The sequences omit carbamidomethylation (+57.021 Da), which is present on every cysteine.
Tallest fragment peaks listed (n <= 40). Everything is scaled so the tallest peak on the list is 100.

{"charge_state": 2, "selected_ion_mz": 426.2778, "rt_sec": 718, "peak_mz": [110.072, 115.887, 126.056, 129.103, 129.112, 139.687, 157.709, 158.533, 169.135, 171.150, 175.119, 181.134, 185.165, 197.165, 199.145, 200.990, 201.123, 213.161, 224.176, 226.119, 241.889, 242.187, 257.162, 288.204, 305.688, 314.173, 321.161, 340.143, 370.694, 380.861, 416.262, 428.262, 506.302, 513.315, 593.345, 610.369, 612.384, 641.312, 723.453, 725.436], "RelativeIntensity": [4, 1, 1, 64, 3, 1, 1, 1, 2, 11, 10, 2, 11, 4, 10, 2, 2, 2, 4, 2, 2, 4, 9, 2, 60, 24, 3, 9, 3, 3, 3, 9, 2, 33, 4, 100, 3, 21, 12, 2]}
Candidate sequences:
  KLPPQLR (prob. 99%)
Bond coverage: 6 of 6 | Organism: Homo sapiens | Neutral mass: 850.541 Da
Peak annotations:
ion	m/z
y5	610.369
y5++	305.688
y4	513.315
y6	723.453
y1	175.119
y4++	257.162
b2	242.187
y5-NH3	593.345
b2-H2O	224.176
y3	416.262
y2	288.204
internal PQ	226.119

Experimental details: The sample was taken from Homo sapiens. Fragmented using HCD.